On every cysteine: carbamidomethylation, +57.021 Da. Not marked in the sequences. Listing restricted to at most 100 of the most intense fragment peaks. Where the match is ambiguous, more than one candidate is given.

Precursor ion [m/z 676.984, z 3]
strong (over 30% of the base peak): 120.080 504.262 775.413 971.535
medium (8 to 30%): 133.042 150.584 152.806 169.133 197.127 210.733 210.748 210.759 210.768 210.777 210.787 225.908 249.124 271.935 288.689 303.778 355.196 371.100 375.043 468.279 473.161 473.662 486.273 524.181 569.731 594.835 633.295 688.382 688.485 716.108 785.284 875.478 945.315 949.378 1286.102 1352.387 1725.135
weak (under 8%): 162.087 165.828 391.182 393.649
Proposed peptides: {"FTDCFNCLPVSAILDEK": "99%"}
PTMs: only the fixed ones
Theoretical neutral mass: 2027.9333 Da
Share of listed intensity explained: 49%
Bond coverage: 9 of 16
Peptide ends: one end was not made by the enzyme
Order not fixed by the main ion series: F1-T2, D3-C4, F5-N6, P9-V10, A12-I13, D15-K17
Peak assignments: 120.080 -> imm(F) | 133.042 -> imm(C(cam)) | 249.124 -> b2 | 355.196 -> int PVSA | 391.182 -> y3 | 468.279 -> int PVSAI | 486.273 -> y9++ | 504.262 -> y4 | 524.181 -> b4 | 688.382 -> y6 | 775.413 -> y7 | 785.284 -> b6 | 945.315 -> b7 | 971.535 -> y9

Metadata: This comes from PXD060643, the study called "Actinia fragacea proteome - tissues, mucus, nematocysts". Species of origin: Actinia fragacea. The proteins underwent trypsin digestion. Spectra were recorded on Q Exactive HF using HCD fragmentation.